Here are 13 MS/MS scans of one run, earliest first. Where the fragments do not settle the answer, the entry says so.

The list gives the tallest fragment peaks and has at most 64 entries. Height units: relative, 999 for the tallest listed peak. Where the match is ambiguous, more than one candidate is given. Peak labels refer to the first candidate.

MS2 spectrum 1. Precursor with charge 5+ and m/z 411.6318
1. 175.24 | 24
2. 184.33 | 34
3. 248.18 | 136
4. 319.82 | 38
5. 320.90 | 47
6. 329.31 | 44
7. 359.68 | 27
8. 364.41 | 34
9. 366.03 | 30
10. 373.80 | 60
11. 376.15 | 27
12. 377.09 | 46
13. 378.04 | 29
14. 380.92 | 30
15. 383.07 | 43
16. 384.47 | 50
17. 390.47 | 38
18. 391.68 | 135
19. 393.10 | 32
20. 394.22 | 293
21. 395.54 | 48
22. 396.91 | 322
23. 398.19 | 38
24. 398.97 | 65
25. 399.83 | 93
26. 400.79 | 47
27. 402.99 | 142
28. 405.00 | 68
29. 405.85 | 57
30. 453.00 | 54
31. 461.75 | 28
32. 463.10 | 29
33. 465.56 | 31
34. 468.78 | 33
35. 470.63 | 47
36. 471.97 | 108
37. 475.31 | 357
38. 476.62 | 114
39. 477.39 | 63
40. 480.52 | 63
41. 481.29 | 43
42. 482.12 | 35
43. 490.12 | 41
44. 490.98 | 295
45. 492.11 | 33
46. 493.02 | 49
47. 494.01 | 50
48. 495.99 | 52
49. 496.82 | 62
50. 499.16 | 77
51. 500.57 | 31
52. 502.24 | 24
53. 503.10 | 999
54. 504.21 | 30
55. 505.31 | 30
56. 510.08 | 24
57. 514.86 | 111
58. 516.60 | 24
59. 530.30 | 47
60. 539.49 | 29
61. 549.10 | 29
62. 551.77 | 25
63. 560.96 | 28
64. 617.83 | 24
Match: no peptide assigned

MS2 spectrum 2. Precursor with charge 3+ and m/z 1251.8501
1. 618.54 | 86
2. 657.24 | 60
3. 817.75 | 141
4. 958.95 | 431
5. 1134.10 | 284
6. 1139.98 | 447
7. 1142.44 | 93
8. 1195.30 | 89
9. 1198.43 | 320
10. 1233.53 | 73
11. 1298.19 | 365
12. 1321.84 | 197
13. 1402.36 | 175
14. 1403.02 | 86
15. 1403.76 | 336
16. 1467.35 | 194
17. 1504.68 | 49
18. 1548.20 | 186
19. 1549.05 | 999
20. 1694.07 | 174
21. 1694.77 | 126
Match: no confident match

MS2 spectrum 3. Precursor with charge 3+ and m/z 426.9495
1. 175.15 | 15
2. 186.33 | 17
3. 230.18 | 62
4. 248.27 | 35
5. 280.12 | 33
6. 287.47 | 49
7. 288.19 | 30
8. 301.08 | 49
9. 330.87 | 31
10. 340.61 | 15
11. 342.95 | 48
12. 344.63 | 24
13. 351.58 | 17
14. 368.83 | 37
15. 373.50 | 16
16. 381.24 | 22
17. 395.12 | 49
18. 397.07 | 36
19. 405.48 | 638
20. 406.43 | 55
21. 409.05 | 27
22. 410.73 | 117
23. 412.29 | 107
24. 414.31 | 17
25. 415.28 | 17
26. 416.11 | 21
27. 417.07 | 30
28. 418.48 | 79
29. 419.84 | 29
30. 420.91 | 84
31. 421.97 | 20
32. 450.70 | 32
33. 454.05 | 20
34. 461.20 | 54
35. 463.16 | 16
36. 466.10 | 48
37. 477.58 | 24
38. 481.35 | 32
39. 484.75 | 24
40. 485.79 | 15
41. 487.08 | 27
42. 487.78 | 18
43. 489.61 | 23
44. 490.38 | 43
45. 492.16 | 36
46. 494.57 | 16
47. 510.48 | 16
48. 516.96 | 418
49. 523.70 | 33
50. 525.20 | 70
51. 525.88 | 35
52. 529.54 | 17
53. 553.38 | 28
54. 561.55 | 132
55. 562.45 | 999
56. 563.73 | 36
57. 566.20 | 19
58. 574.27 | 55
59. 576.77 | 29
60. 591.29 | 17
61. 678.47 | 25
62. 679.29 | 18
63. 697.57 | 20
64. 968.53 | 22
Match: no peptide assigned

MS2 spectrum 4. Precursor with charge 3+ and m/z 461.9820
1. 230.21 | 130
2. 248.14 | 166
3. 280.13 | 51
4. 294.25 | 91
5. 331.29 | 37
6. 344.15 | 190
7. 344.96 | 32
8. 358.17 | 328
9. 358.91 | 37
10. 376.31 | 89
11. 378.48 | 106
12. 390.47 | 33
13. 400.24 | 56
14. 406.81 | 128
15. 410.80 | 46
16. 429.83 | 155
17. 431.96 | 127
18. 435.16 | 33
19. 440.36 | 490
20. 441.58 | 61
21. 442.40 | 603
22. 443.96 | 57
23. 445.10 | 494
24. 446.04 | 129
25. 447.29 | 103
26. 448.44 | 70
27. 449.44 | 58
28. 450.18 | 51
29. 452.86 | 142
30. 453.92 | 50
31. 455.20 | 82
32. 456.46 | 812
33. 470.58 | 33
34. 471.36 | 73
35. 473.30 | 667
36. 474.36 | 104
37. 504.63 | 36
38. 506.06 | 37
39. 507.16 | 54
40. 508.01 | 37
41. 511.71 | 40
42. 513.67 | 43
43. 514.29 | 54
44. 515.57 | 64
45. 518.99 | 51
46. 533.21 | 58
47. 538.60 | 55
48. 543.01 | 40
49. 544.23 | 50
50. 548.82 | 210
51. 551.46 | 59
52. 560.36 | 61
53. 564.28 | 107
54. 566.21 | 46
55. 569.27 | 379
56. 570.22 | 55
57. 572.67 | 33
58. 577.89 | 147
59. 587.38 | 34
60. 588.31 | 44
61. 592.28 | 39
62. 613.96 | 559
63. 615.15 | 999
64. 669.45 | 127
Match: none found

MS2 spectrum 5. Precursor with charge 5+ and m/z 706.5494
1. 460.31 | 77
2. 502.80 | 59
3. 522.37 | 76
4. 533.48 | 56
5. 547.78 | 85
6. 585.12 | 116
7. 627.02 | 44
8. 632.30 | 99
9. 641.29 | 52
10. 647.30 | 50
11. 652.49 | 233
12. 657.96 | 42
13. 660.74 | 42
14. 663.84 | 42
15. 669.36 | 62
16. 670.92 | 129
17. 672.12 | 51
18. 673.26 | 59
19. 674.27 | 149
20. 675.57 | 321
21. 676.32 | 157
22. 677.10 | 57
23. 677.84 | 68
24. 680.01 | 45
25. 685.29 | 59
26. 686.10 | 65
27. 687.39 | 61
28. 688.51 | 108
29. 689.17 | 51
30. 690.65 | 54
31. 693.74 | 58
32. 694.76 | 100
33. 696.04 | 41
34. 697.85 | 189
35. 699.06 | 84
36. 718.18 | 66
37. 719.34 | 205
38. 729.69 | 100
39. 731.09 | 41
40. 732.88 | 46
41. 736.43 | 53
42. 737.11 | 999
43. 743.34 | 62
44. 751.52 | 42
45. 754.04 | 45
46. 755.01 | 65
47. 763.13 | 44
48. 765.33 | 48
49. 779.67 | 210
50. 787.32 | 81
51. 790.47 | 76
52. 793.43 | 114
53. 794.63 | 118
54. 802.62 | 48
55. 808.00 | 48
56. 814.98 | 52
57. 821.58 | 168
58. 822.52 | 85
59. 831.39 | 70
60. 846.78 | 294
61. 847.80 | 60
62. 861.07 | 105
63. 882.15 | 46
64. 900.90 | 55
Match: unassigned

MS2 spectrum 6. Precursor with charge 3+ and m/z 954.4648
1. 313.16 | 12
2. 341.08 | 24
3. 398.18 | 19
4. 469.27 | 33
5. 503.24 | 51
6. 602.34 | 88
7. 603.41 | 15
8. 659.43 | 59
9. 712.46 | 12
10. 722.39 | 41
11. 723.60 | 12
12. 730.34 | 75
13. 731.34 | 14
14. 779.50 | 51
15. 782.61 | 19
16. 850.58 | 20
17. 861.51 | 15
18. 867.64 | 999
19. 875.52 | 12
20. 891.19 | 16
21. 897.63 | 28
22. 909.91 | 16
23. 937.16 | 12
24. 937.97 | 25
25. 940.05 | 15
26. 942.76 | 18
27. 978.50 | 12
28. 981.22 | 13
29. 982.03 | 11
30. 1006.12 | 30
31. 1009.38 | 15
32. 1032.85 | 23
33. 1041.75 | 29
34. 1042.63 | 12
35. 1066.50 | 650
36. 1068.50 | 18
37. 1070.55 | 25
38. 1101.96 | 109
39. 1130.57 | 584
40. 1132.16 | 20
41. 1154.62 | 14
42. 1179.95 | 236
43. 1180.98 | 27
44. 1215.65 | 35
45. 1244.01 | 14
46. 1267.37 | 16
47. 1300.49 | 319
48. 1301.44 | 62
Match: none found

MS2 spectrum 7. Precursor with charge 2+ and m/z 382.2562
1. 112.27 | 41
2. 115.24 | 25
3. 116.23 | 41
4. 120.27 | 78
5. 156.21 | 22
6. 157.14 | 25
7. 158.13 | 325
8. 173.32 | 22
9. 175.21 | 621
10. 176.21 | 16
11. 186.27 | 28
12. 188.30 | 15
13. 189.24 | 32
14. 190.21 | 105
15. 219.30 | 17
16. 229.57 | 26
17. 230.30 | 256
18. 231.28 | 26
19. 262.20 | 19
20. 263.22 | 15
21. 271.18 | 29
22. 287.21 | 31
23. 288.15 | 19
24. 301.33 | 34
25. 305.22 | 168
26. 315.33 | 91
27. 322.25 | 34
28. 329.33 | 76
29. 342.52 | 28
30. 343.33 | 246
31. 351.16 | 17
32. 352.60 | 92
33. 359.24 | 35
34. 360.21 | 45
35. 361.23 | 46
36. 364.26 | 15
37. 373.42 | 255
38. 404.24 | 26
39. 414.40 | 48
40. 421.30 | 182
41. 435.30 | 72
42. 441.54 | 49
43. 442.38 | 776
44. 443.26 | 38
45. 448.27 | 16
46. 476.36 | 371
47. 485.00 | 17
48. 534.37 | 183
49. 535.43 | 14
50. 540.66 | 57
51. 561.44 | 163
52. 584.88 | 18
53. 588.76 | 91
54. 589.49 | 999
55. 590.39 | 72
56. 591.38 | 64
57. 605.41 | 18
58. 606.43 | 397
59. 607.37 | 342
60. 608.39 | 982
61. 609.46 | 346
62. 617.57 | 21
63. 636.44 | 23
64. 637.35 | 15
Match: no confident match

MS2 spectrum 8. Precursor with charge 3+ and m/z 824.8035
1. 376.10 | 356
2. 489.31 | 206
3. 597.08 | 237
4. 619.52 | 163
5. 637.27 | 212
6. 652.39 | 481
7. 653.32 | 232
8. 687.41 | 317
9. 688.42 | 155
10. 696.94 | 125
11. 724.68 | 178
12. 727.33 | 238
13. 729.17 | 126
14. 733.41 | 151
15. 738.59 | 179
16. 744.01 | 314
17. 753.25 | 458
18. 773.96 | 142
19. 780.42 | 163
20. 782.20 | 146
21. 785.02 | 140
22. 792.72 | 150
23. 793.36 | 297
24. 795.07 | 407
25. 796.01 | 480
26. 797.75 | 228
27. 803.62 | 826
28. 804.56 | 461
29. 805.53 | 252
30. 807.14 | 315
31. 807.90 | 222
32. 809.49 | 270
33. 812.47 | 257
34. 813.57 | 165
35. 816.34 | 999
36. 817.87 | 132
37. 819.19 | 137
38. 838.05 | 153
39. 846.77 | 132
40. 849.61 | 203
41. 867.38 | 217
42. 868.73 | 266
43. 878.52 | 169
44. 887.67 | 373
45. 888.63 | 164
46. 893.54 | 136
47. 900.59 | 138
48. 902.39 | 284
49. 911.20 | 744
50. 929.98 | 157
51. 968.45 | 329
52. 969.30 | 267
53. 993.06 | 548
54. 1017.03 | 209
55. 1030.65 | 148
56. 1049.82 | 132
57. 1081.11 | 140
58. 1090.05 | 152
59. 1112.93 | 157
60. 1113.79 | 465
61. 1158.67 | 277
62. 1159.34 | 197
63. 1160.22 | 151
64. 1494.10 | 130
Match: unidentified

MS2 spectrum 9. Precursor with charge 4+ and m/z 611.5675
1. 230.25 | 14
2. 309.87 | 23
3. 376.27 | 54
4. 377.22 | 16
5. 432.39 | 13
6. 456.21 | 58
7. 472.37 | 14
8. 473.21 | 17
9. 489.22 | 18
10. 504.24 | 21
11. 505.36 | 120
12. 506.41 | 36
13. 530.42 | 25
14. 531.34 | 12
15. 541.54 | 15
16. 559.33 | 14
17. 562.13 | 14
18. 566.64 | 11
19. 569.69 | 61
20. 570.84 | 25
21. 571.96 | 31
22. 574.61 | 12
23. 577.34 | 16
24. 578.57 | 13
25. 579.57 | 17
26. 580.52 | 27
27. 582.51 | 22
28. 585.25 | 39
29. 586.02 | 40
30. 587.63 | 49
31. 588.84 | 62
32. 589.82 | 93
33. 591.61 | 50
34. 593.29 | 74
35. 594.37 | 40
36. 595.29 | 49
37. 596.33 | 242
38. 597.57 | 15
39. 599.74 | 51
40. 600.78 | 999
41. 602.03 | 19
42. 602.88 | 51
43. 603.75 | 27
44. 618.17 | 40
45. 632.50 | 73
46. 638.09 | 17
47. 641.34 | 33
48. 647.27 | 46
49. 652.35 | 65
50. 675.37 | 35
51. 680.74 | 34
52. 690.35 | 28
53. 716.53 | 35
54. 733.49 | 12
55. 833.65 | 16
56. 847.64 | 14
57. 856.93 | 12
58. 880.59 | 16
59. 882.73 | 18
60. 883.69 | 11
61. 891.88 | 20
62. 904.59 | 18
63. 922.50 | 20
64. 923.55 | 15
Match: no peptide assigned

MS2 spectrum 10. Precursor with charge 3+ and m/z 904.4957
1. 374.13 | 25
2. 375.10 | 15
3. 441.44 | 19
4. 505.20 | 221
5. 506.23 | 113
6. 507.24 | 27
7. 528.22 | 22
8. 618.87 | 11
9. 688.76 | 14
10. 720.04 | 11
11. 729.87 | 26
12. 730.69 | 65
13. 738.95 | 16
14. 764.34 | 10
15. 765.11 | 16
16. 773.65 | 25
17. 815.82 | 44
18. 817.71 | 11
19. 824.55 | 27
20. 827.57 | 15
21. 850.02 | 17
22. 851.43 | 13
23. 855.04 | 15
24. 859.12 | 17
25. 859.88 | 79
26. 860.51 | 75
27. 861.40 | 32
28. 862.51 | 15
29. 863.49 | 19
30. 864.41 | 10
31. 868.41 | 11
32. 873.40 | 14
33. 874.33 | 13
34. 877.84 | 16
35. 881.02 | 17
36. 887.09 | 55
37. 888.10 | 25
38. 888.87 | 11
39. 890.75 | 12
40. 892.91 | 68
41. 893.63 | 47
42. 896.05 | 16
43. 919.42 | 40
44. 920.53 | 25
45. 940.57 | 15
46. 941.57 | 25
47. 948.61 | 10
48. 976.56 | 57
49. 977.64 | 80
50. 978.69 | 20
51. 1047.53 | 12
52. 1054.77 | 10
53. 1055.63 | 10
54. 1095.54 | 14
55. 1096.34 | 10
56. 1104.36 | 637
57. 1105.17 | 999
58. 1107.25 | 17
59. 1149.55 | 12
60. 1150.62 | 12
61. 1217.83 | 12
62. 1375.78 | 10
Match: unassigned

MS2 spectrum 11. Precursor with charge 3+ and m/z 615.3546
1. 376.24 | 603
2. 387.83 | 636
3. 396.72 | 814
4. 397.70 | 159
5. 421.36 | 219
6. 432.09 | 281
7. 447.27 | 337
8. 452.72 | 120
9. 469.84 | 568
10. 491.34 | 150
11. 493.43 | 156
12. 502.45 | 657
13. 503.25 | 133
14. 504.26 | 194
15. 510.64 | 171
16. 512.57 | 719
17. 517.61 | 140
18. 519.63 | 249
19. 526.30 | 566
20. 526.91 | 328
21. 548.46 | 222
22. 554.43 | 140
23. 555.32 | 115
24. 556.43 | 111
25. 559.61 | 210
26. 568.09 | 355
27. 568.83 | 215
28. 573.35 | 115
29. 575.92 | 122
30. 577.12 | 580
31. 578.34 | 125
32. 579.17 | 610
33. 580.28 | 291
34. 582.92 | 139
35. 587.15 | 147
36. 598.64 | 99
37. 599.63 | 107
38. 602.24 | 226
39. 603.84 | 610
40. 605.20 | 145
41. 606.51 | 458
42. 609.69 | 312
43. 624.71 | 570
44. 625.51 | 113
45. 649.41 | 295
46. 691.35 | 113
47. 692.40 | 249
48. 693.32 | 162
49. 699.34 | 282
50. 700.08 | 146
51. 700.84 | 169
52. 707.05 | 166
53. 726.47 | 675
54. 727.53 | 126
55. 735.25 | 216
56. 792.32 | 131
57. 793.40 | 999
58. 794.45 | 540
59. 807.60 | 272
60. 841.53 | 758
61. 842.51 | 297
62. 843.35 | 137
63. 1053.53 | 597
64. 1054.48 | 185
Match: unknown

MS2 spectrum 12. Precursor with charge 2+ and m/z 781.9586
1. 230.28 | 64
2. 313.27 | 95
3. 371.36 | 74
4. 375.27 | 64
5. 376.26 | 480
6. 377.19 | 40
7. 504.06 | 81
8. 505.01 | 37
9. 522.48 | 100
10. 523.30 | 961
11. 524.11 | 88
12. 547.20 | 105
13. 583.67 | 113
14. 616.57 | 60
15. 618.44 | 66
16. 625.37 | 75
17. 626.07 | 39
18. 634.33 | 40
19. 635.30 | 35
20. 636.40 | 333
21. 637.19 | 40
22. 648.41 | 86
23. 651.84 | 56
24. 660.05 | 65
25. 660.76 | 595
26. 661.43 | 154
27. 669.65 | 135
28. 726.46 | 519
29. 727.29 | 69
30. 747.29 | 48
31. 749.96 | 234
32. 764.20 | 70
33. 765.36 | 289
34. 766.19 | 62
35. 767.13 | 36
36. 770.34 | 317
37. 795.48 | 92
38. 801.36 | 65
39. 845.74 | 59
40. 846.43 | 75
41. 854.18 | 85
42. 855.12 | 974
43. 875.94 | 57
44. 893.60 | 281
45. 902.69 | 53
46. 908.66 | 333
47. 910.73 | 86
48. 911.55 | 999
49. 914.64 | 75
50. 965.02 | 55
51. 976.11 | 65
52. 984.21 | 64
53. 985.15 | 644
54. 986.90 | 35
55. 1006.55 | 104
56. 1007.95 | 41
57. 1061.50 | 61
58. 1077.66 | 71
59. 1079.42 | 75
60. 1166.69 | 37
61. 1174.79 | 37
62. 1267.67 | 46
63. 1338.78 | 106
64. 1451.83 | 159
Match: not identified

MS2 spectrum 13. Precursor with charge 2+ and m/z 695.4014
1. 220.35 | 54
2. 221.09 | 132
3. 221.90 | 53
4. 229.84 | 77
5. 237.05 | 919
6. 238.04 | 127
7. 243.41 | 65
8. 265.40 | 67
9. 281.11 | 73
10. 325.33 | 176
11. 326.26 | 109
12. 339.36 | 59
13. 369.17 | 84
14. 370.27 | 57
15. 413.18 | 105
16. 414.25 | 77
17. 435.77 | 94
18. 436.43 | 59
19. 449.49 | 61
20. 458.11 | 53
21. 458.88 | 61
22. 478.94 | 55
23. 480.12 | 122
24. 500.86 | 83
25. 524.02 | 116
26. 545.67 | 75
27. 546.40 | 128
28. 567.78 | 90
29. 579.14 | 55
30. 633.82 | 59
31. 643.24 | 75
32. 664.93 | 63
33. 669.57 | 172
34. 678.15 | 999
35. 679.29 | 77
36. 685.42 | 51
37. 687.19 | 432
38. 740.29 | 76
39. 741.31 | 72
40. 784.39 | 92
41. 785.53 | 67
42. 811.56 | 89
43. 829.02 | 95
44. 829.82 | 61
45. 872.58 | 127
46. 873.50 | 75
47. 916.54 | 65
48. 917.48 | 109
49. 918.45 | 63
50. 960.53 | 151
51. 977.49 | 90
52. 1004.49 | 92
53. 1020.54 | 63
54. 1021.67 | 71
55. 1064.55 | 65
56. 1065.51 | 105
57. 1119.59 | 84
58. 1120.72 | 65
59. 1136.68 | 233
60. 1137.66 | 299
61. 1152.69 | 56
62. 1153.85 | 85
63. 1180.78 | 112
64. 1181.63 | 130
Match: no peptide assigned

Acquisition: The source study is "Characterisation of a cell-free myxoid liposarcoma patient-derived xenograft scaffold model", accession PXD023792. In terms of species, the sample is from Homo sapiens. The sample: material: decellularised tumour scaffold; clinical group: myxoid liposarcoma. Protease: trypsin. Tandem mass spectra were obtained on Orbitrap Fusion by means of CID fragmentation. MS2 resolution: low (0.5 m/z tolerance).